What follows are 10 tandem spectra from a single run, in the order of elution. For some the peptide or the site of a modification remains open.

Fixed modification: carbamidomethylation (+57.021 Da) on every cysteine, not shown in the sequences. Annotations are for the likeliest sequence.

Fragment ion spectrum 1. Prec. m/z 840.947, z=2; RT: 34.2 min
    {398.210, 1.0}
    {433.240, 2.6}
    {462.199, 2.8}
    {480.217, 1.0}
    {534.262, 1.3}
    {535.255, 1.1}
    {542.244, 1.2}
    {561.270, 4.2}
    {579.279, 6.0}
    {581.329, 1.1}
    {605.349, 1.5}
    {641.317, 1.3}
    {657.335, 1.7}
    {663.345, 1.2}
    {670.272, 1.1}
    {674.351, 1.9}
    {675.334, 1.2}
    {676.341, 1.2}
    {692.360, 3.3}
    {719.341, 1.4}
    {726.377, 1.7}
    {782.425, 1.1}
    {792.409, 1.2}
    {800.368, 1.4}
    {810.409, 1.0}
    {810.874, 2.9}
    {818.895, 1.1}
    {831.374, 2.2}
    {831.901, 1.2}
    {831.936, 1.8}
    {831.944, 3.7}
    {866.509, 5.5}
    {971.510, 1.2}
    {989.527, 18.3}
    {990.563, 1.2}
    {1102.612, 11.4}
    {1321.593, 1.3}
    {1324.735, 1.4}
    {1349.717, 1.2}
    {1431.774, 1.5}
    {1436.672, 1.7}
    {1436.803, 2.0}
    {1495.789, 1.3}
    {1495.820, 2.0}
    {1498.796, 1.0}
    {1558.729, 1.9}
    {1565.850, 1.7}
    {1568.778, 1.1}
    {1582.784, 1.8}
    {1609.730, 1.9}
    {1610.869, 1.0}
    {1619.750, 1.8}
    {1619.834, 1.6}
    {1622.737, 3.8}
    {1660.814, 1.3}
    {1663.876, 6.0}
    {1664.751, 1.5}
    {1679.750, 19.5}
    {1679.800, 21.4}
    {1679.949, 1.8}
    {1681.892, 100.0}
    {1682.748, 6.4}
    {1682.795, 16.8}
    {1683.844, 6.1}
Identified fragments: 433.240 -> y4 | 462.199 -> b4-18 | 480.217 -> b4 | 561.270 -> b5-18 | 579.279 -> b5 | 674.351 -> b6-18 | 675.334 -> b6-17 | 692.360 -> b6 | 831.936 -> p-18(2+) | 971.510 -> y10-18 | 989.527 -> y10 | 1102.612 -> y11 | 1349.717 -> b13
Best candidate: YSQTVLPSGTTITQGK
Chance of being right: 90%
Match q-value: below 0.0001

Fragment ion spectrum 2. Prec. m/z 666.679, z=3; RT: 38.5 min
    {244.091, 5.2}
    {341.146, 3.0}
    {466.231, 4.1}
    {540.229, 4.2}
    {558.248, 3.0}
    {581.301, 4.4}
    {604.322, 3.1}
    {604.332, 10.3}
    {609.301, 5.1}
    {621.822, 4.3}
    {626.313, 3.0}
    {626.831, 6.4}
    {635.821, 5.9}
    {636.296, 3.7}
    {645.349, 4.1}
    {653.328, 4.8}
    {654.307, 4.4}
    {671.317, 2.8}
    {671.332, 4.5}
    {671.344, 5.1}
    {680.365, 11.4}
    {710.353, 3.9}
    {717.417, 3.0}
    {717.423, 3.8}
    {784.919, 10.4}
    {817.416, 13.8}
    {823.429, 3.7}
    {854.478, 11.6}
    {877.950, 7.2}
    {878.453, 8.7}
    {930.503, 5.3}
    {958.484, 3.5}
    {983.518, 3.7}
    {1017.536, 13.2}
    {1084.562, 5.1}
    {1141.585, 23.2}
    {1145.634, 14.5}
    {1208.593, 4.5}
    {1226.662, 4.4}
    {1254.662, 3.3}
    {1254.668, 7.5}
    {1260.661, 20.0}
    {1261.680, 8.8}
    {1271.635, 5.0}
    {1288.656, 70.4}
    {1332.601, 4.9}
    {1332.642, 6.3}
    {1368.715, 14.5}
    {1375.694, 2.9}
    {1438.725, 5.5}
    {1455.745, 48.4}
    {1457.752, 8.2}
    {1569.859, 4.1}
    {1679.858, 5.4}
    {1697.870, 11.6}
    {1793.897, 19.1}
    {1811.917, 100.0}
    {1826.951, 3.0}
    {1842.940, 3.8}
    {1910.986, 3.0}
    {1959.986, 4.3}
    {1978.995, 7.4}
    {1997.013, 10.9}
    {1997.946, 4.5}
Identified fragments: 244.091 -> internal-GGE | 604.332 -> y5 | 717.417 -> y6 | 784.919 -> y14(2+) | 854.478 -> y7 | 877.950 -> y16(2+) | 878.453 -> y16(2+) M+1 | 983.518 -> y8 | 1084.562 -> y9 | 1141.585 -> y10 | 1254.668 -> y11 | 1368.715 -> y12 | 1438.725 -> y13-17 | 1455.745 -> y13 | 1679.858 -> y15-18 | 1697.870 -> y15 | 1793.897 -> y17-18 | 1811.917 -> y17 | 1910.986 -> y18
Best candidate: SVGGEISNLGTEHISQLEK
Chance of being right: 99%
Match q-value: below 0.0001 | Taxon: Chryseobacterium nematophagum

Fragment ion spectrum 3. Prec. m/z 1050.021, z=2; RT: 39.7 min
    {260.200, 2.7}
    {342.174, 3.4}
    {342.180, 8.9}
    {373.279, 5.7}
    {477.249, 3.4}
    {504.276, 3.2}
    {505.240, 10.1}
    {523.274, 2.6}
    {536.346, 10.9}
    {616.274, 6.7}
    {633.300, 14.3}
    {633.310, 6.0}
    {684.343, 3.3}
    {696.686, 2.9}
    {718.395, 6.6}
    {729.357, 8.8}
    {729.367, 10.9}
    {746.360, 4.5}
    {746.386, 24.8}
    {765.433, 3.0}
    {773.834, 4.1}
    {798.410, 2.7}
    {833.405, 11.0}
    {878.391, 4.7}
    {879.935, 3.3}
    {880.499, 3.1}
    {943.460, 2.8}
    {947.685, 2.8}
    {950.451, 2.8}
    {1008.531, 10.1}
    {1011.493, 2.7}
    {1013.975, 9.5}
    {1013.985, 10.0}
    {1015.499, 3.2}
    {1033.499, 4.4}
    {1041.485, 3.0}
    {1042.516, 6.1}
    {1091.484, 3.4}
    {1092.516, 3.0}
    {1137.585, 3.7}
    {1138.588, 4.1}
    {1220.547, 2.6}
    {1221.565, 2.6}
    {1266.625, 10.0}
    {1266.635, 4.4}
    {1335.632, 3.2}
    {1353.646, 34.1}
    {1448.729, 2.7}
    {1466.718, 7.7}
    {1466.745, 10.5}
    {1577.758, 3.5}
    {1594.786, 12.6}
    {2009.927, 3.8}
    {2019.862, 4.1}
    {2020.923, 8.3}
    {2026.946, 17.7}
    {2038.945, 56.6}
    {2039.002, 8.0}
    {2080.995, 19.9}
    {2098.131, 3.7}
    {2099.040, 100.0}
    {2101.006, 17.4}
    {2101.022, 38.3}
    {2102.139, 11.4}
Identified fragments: 260.200 -> y2 | 342.174 -> b3 | 373.279 -> y3 | 505.240 -> b4 | 536.346 -> y4 | 616.274 -> b5-17 | 633.300 -> b5 | 729.357 -> b6-17 | 746.386 -> b6 | 833.405 -> b7 | 943.460 -> y15(2+) | 1008.531 -> y8 | 1041.485 -> p-17(2+) | 1091.484 -> b9 | 1137.585 -> y9 | 1138.588 -> y9 M+1 | 1220.547 -> b10 | 1266.625 -> y10 | 1335.632 -> y11-18 | 1353.646 -> y11 | 1448.729 -> y12-18 | 1466.745 -> y12 | 1577.758 -> y13-17 | 1594.786 -> y13
Best candidate: VNQYQLSEEENTQYILK
Chance of being right: 99%
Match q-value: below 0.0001 | Taxon: Chryseobacterium nematophagum

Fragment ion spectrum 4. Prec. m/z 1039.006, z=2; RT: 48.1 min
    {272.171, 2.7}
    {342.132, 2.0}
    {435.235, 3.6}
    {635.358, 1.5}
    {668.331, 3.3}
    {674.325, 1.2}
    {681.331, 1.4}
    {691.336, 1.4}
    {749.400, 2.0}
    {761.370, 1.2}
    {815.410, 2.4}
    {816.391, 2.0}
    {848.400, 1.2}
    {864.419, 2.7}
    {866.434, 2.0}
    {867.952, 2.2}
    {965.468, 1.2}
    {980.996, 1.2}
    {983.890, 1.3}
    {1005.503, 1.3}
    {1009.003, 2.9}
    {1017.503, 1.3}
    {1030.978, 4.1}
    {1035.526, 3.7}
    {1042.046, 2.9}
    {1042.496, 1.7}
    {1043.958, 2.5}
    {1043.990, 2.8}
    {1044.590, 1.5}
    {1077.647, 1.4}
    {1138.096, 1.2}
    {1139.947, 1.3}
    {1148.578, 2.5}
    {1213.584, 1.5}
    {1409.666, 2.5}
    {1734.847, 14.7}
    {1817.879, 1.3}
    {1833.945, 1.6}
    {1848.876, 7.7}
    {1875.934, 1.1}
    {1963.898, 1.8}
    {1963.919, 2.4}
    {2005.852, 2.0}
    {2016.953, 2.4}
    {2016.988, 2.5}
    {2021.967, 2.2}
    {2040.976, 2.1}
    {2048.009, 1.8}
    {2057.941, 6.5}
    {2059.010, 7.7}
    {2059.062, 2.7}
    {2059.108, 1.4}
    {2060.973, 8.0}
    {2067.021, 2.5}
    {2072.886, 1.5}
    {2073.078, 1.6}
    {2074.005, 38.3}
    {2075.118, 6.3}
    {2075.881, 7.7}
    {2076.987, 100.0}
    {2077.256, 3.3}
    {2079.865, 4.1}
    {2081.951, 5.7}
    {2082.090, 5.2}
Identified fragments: 272.171 -> y2 | 435.235 -> y3 | 635.358 -> y5 | 668.331 -> b6 | 749.400 -> y6 | 864.419 -> y7 | 1017.503 -> y9-17 | 1148.578 -> y10 | 1213.584 -> b11 | 1409.666 -> y12 | 1734.847 -> y15 | 2076.987 -> p
Best candidate: NLDPEVFNNGIDNSIYPR
Chance of being right: 90%
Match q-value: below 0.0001

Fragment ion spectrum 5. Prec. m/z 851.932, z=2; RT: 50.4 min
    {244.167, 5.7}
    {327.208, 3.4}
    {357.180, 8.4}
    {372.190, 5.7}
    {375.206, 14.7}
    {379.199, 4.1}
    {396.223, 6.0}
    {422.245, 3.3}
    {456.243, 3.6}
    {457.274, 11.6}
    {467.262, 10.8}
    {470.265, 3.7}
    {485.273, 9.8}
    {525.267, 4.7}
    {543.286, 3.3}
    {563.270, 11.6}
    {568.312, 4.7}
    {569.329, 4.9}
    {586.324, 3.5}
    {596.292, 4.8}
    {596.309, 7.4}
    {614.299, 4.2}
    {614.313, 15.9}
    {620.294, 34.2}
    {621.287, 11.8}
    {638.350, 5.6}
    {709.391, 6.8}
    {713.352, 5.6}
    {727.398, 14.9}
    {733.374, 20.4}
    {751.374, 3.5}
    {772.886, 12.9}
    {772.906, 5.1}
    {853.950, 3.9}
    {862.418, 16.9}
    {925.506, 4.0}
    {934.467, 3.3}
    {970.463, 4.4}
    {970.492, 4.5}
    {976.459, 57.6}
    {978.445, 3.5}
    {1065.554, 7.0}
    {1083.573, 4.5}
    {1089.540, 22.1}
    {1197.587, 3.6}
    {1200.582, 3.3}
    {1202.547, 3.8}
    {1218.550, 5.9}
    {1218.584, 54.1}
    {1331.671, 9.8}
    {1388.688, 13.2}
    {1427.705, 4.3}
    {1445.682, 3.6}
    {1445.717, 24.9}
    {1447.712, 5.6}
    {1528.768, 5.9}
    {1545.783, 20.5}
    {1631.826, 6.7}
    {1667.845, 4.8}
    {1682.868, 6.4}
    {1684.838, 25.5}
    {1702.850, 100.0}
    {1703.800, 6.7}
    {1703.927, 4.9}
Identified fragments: 244.167 -> y2 | 357.180 -> internal-EIN | 372.190 -> b5 | 375.206 -> y3 | 457.274 -> a6 | 467.262 -> b6-18 | 470.265 -> internal-LEIN | 485.273 -> b6 | 563.270 -> y5 | 586.324 -> a7 | 596.309 -> b7-18 | 614.313 -> b7 | 620.294 -> y6 | 709.391 -> b8-18 | 727.398 -> b8 | 733.374 -> y7 | 772.886 -> y15(2+) | 862.418 -> y8 | 970.492 -> b10 | 976.459 -> y9 | 1065.554 -> b11-18 | 1083.573 -> b11 | 1089.540 -> y10 | 1200.582 -> y11-18 | 1218.584 -> y11 | 1331.671 -> y12 | 1388.688 -> y13 | 1427.705 -> y14-18 | 1445.717 -> y14 | 1631.826 -> y16 | 1702.850 -> p
Best candidate: ASVGGLEINEIGGMMPK
Chance of being right: 99%
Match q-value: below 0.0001 | Taxon: Chryseobacterium nematophagum

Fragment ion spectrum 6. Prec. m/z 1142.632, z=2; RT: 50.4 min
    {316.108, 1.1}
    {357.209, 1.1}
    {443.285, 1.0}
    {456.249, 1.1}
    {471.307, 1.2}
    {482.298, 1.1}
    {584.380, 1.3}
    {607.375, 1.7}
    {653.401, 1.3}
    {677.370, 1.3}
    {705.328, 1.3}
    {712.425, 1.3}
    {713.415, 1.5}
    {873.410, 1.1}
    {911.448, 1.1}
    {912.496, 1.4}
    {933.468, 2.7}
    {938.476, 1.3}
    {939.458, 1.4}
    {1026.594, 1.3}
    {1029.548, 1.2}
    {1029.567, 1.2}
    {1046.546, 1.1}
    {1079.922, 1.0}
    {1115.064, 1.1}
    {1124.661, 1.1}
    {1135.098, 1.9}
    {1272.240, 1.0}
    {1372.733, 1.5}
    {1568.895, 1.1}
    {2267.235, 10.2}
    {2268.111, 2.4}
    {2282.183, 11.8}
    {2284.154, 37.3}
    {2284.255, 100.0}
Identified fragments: 712.425 -> b6 | 912.496 -> b8 | 933.468 -> y9 | 1029.548 -> y19(2+) | 1046.546 -> y10 | 1124.661 -> b10 | 1372.733 -> y13
Best candidate: IIKDLEEALVNINTTNATVGR
Chance of being right: 90%
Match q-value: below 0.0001 | Taxon: Chryseobacterium nematophagum

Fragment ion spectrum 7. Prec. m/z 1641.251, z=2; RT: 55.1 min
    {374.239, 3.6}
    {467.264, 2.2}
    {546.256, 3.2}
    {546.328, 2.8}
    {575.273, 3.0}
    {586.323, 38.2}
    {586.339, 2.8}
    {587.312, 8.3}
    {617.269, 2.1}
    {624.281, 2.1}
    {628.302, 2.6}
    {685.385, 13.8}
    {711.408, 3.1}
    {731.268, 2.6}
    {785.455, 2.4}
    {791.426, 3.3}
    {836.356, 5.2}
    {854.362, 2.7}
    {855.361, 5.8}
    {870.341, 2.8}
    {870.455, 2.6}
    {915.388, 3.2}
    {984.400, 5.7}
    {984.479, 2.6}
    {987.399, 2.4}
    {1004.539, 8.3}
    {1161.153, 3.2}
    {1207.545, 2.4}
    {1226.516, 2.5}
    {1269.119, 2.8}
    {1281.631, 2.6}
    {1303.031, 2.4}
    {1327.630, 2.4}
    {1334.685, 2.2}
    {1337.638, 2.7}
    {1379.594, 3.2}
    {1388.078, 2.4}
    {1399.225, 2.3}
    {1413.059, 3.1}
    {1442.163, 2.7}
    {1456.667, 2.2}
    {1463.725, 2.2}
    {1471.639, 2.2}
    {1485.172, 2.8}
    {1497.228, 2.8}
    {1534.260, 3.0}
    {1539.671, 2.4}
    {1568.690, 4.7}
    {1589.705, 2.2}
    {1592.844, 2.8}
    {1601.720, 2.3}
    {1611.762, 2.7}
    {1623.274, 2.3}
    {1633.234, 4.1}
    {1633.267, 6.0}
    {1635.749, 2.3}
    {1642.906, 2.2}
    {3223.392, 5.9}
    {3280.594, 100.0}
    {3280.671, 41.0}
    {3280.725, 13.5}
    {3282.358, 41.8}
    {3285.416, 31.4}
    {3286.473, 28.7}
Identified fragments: 374.239 -> y3 | 546.256 -> b5-18 | 586.323 -> y5 | 685.385 -> y6 | 984.400 -> b9 | 1004.539 -> y9 | 1226.516 -> b11-18
Best candidate: EGTLYSSDMPYLDQDGDQYVGYVVPDNLK
Chance of being right: 60%

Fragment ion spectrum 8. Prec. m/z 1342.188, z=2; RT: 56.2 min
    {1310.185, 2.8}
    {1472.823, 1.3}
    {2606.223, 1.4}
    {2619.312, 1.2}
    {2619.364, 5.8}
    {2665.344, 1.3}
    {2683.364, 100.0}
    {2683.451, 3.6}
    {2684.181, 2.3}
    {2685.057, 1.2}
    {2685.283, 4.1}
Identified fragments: 1310.185 -> p-64(2+) | 1472.823 -> y15 | 2683.364 -> p
Best candidate: M[Oxidation]M[Oxidation]SQVLDGAVFPGIQGGPLEHVIAGK
Chance of being right: 60%

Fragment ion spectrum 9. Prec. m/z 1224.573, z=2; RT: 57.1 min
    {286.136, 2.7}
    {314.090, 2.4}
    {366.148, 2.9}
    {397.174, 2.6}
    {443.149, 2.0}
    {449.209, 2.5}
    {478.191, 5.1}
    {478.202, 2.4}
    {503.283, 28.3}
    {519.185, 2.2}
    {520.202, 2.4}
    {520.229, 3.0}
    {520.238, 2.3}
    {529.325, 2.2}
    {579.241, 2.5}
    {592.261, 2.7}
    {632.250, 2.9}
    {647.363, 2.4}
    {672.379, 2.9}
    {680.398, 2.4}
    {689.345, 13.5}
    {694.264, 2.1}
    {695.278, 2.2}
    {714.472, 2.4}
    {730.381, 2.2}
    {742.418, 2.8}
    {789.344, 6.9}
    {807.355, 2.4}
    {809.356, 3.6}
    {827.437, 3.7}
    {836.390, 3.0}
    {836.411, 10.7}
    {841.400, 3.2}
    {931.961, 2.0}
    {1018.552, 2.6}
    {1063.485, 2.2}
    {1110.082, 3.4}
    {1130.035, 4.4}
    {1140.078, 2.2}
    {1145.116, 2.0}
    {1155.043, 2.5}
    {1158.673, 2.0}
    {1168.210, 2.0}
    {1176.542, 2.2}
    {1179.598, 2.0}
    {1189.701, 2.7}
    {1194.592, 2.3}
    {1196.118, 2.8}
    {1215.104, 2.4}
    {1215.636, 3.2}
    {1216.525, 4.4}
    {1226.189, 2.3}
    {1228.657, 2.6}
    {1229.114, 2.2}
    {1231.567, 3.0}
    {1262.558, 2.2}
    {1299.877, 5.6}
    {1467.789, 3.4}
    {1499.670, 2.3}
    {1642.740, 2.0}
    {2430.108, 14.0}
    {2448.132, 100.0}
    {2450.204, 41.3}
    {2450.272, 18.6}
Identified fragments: 478.191 -> b4 | 503.283 -> y5 | 689.345 -> y7 | 694.264 -> b6 | 789.344 -> b7-18 | 807.355 -> b7 | 836.411 -> y8
Best candidate: SQDFESINDSFTQLFGEPTSAK
Chance of being right: 90%
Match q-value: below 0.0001 | Taxon: Chryseobacterium nematophagum

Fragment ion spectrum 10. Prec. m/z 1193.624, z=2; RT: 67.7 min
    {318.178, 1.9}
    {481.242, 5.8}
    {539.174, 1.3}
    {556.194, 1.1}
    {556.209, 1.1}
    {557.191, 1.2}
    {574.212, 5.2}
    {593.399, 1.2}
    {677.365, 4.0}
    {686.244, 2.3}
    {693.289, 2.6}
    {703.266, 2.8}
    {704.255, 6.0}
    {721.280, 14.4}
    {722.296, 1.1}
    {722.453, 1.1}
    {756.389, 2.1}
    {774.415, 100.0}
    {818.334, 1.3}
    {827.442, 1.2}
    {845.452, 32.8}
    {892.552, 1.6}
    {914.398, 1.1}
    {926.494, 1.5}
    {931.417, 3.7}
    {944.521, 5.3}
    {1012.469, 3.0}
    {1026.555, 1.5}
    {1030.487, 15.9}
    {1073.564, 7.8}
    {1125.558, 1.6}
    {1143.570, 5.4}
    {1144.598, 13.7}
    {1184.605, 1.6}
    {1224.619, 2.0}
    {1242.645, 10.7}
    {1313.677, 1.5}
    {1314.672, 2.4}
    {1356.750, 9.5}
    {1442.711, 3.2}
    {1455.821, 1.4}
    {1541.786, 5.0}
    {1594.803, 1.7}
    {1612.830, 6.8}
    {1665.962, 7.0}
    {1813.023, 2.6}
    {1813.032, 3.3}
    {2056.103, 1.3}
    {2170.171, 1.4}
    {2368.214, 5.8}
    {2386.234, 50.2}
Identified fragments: 318.178 -> y3 | 481.242 -> y4 | 574.212 -> b6 | 593.399 -> internal-PLVLVA | 677.365 -> y6 | 693.289 -> a7 | 703.266 -> b7-18 | 704.255 -> b7-17 | 721.280 -> b7 | 774.415 -> y7 | 818.334 -> b8 | 845.452 -> y8 | 914.398 -> b9-17 | 931.417 -> b9 | 944.521 -> y9 | 1012.469 -> b10-18 | 1030.487 -> b10 | 1073.564 -> y10 | 1125.558 -> b11-18 | 1143.570 -> b11 | 1144.598 -> y11 | 1184.605 -> p-18(2+) | 1224.619 -> b12-18 | 1242.645 -> b12 | 1313.677 -> b13 | 1314.672 -> b13 M+1 | 1356.750 -> y13 | 1442.711 -> b14 | 1455.821 -> y14 | 1541.786 -> b15 | 1594.803 -> b16-18 | 1612.830 -> b16 | 1665.962 -> y16 | 1813.023 -> y17 | 2056.103 -> y20 | 2170.171 -> y21 | 2386.234 -> p
Best candidate: DTNAGDFPLVLVAEVAPPVYNGK
Chance of being right: 99%
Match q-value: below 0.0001 | Taxon: Chryseobacterium nematophagum

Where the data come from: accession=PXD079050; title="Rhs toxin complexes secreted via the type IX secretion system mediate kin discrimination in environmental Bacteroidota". The sample material stems from Chryseobacterium nematophagum. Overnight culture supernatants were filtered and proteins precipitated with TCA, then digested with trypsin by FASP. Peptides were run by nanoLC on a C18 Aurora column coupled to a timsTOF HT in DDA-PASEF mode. Experimental condition: material: culture supernatant (secreted proteins); time: overnight culture; extract: TCA precipitation. The digesting enzyme was trypsin. Tandem mass spectra were obtained on timsTOF HT.